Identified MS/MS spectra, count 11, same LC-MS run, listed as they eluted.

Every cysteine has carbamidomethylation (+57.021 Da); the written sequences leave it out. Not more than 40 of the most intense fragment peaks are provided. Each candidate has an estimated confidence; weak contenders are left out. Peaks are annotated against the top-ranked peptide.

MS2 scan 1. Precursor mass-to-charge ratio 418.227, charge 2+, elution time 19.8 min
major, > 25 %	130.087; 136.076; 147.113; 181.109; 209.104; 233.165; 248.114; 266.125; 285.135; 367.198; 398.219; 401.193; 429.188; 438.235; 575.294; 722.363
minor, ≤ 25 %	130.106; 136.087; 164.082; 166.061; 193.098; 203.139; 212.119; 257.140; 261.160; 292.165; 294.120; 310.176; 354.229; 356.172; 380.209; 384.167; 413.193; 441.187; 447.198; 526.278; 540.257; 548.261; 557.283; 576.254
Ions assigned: {"130.087": "y1-NH3", "136.076": "immonium Y", "147.113": "y1", "181.109": "internal-HA-CO", "209.104": "internal-HA", "233.165": "a2", "257.140": "internal-FH-CO", "261.160": "b2", "266.125": "internal-HAG", "285.135": "internal-FH", "292.165": "y2-H2O", "310.176": "y2", "356.172": "internal-FHA", "367.198": "y3", "380.209": "b3-H2O", "398.219": "b3", "413.193": "internal-FHAG", "429.188": "internal-HAGY", "438.235": "y4", "526.278": "b5", "575.294": "y5", "722.363": "y6"}
Plausible peptides:
- LFHAGYK (confidence 99%)
Explained intensity: 83%
Source protein: Prothrombin (F2, F7BFJ1)
Location: 492-498

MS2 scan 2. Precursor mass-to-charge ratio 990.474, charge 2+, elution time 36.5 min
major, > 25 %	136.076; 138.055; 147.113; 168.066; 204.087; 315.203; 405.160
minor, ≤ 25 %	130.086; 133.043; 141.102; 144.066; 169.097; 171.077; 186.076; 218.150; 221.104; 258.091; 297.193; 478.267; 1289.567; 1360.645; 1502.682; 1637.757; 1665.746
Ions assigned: {"130.086": "y1-NH3", "133.043": "a1", "136.076": "immonium Y", "141.102": "internal-PA-CO", "147.113": "y1", "169.097": "internal-PA", "218.150": "y2", "258.091": "b2", "297.193": "y3-H2O", "315.203": "y3", "405.160": "b3", "478.267": "y4", "1289.567": "b11", "1502.682": "b13", "1637.757": "a14", "1665.746": "b14"}
Plausible peptides:
- CPFPSRPENGFVNYPAK (confidence 90%)
Explained intensity: 60%
Source protein: Beta-2-glycoprotein 1 (APOH, F6Z041)
Location: 205-221

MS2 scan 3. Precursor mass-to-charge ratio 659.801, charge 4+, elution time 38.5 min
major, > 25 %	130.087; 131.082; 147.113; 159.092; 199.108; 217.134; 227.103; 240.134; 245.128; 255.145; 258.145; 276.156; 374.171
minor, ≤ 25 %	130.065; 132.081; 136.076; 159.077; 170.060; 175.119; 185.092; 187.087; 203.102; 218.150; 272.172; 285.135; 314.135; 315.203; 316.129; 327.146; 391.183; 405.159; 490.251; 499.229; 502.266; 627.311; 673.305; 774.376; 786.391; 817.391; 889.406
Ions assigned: {"130.087": "y1-NH3", "131.082": "a2", "147.113": "y1", "159.077": "b2", "159.092": "immonium W", "185.092": "internal-TT-H2O", "187.087": "y3-H2O++", "199.108": "internal-EP-CO", "203.102": "internal-TT", "217.134": "internal-PF-CO", "227.103": "internal-EP", "245.128": "internal-PF", "258.145": "y2-H2O", "276.156": "y2", "285.135": "internal-FH", "314.135": "internal-PES", "316.129": "internal-WE", "327.146": "b3-H2O", "374.171": "internal-PFE", "391.183": "y3", "490.251": "y4", "499.229": "internal-DFHV", "502.266": "internal-EKPF", "627.311": "y5", "774.376": "y6", "889.406": "y7"}
Plausible peptides:
- GTWEKPFEPESTTEQDFHVDEK (confidence 90%)
Explained intensity: 71%
Source protein: Alpha-1-antitrypsin (Spi2-5, B5BV04)
Location: 219-240

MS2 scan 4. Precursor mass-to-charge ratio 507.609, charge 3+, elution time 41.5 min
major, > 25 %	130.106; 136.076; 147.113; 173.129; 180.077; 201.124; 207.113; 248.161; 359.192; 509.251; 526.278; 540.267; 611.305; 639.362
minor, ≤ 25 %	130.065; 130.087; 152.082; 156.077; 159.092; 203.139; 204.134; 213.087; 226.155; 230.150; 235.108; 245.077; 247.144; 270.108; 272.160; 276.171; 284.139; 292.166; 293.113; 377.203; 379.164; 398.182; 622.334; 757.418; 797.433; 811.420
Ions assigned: {"130.087": "y1-NH3", "136.076": "immonium Y", "147.113": "y1", "159.092": "immonium W", "173.129": "internal-SL-CO", "201.124": "internal-SL", "207.113": "internal-AY-CO", "226.155": "b2", "230.150": "y2-H2O", "235.108": "internal-AY", "248.161": "y2", "272.160": "internal-LAS", "284.139": "internal-PW", "293.113": "internal-YE", "359.192": "y3-H2O", "377.203": "y3", "398.182": "internal-PWN", "509.251": "b4-NH3", "526.278": "b4", "540.267": "y4", "611.305": "y5", "622.334": "b5-NH3", "639.362": "b5", "797.433": "b7", "811.420": "y7"}
Plausible peptides:
- KPWNLASLAYETK (confidence 99%)
Explained intensity: 76%
Source protein: Complement component C9 (C9, P48770)
Location: 195-207

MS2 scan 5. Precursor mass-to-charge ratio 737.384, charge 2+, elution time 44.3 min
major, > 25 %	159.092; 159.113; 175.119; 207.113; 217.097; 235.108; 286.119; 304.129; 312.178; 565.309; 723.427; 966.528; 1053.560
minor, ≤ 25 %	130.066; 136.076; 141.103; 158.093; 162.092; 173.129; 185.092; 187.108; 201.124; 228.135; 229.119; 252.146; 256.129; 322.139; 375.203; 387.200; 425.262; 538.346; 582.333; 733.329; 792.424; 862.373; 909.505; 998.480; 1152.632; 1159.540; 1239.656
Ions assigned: {"158.093": "y1-NH3", "159.092": "immonium W", "159.113": "internal-SV-CO", "175.119": "y1", "187.108": "internal-SV", "207.113": "a2", "217.097": "b2-H2O", "235.108": "b2", "304.129": "b3-H2O", "312.178": "y2", "322.139": "b3", "425.262": "y3", "538.346": "y4", "723.427": "y6", "733.329": "b7-H2O", "909.505": "y7", "966.528": "y8", "1053.560": "y9", "1152.632": "y10", "1239.656": "y11"}
Plausible peptides:
- FSSVSGWGQLLHR (confidence 99%)
Explained intensity: 72%
Source protein: Coagulation factor VII (F7, F7ABW7)
Location: 318-330

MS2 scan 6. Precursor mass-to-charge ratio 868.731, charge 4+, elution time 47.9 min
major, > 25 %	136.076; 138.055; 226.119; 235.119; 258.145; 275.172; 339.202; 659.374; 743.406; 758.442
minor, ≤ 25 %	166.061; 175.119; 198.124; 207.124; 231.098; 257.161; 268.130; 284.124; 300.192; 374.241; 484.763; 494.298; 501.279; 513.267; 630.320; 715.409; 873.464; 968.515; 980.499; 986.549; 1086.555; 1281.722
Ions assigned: {"198.124": "internal-PQ-CO", "207.124": "internal-PH-CO", "226.119": "internal-PQ", "235.119": "internal-PH", "257.161": "y2-H2O", "258.145": "y2-NH3", "275.172": "y2", "284.124": "internal-GPE", "339.202": "internal-LPQ", "374.241": "y3", "484.763": "b8++", "501.279": "b4", "513.267": "internal-PSTVQ", "630.320": "b5", "659.374": "y6", "715.409": "a6", "743.406": "b6", "758.442": "y7", "873.464": "y8", "968.515": "b8", "986.549": "y9", "1281.722": "b11"}
Plausible peptides:
- RKTDELPQLVTLPHPNLHGPEILDVPSTVQK (confidence 90%)
Explained intensity: 76%
Source protein: Fibronectin (FN1, Q28377)
Location: 2080-2110

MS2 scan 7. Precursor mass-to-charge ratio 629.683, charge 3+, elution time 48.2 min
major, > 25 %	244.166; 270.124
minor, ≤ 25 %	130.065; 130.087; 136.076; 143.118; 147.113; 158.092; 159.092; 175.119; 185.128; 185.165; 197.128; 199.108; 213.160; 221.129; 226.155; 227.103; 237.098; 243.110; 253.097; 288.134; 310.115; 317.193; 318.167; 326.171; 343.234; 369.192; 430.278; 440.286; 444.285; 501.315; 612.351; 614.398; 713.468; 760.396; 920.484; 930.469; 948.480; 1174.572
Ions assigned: {"158.092": "y1-NH3", "175.119": "y1", "185.165": "a2", "213.160": "b2", "317.193": "y3", "326.171": "internal-PEV", "430.278": "y4", "501.315": "y5", "614.398": "y6", "713.468": "y7", "760.396": "b6", "920.484": "a8", "930.469": "b8-H2O", "948.480": "b8", "1174.572": "b10"}
Plausible peptides:
- VLFREDTSPEVLALAAR (confidence 99%)
Explained intensity: 24%
Source protein: Nidogen 2 (NID2, F6VYL1)
Location: 119-135

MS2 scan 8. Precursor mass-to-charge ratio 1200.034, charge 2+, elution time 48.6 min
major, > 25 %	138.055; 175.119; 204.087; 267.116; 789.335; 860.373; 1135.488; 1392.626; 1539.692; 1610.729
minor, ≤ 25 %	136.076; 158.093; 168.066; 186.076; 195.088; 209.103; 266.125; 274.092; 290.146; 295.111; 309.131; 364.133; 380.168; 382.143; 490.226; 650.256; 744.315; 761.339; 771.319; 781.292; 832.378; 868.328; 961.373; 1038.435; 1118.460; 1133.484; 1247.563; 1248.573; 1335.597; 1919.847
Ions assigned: {"136.076": "immonium Y", "158.093": "y1-NH3", "175.119": "y1", "195.088": "internal-GH", "209.103": "internal-HA", "266.125": "internal-GHA", "267.116": "a2", "290.146": "y2", "295.111": "b2", "309.131": "internal-NGH", "364.133": "b3-H2O", "380.168": "internal-NGHA", "382.143": "b3", "490.226": "y4", "650.256": "y5", "761.339": "y14-H2O++", "771.319": "b7-H2O", "781.292": "y6", "789.335": "b7", "832.378": "a8", "860.373": "b8", "868.328": "y7", "1038.435": "y9", "1118.460": "y10-NH3", "1133.484": "b11-H2O", "1135.488": "y10", "1247.563": "b12-NH3", "1248.573": "y11", "1335.597": "y12", "1392.626": "y13", "1539.692": "y14", "1610.729": "y15"}
Plausible peptides:
- MYSVNGHAFGSLPGLSMCAEDR (confidence 99%)
Explained intensity: 81%
Source protein: Ceruloplasmin (CP, F6PQ46)
Location: 258-279

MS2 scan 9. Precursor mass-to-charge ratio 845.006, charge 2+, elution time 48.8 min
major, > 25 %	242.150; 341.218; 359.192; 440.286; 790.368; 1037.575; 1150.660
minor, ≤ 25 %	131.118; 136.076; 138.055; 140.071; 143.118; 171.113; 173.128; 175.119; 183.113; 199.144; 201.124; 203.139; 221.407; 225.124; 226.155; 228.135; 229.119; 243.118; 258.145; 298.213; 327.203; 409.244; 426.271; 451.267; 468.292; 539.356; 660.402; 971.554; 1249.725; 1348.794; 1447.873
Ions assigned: {"143.118": "internal-AV-CO", "171.113": "internal-AV", "175.119": "y1", "199.144": "internal-VV", "225.124": "b2-NH3", "228.135": "internal-QV", "242.150": "b2", "258.145": "internal-AVS", "298.213": "internal-VVV", "327.203": "internal-QVV", "341.218": "b3", "426.271": "internal-QVVV", "440.286": "b4", "451.267": "y4-NH3", "468.292": "y4", "539.356": "b5", "1037.575": "y11", "1150.660": "y12", "1249.725": "y13", "1348.794": "y14", "1447.873": "y15"}
Plausible peptides:
- IQVVVLPASGAVSPPVR (confidence 90%)
Explained intensity: 67%
Source protein: Basement membrane-specific heparan sulfate proteoglycan core protein (HSPG2, F7DMY7)
Location: 2060-2076

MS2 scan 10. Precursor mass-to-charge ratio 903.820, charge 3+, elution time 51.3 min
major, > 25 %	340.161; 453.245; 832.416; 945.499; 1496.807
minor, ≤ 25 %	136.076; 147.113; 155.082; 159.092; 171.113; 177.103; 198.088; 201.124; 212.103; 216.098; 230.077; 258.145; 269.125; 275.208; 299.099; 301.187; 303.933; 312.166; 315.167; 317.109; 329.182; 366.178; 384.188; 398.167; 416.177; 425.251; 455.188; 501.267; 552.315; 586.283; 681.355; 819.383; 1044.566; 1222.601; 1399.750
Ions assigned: {"147.113": "y1", "155.082": "internal-PG", "171.113": "internal-GL", "198.088": "internal-GSA-H2O", "201.124": "b2", "212.103": "internal-PGG", "216.098": "internal-GSA", "230.077": "internal-DGG", "258.145": "internal-GLS", "269.125": "internal-PGGG", "275.208": "y2", "315.167": "y5-H2O++", "317.109": "internal-SDGG", "329.182": "internal-GSAI", "340.161": "internal-PGGGA", "453.245": "internal-PGGGAL", "501.267": "y4-NH3", "586.283": "b7", "681.355": "b8-H2O", "832.416": "y7", "945.499": "y8", "1044.566": "y9", "1399.750": "y14", "1496.807": "y15"}
Plausible peptides:
- LSDGGVGLSVGSAIPGGGALVLGQEQDKK (confidence 90%)
Explained intensity: 69%
Source protein: Sushi, von Willebrand factor type A, EGF and pentraxin domain-containing protein 1 (SVEP1, F6Z058)
Location: 1531-1559

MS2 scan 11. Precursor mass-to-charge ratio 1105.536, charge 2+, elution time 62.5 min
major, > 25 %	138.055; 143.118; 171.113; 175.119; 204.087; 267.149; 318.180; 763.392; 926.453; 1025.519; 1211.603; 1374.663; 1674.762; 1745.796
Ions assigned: {"143.118": "a2", "171.113": "b2", "175.119": "y1", "318.180": "b3", "763.392": "y7", "926.453": "y8", "1025.519": "y9", "1211.603": "y10", "1374.663": "y11", "1674.762": "y14", "1745.796": "y15"}
Plausible peptides:
- AVFFAGNEYWVYSASTLER (confidence 99%)
Explained intensity: 75%
Source protein: 72 kDa type IV collagenase (MMP2, A0A3Q2H348)
Location: 531-549

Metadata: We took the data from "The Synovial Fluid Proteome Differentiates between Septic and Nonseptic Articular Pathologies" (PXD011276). The analysed material came from Equus caballus. The study profiles the equine synovial fluid proteome to find protein markers that separate septic from non-septic joint disease, and osteoarthritis from osteochondrosis. Synovial fluid from clinically diagnosed horses and from healthy abattoir joints was compared by label-free quantitative proteomics. The runs here cover the healthy, osteoarthritis and osteochondrosis groups. Sample details: material: synovial fluid; health: osteochondrosis; extract: ProteoMiner low-abundance protein enrichment, on-bead tryptic digest. The sample was digested using trypsin. MS/MS acquired on Q Exactive.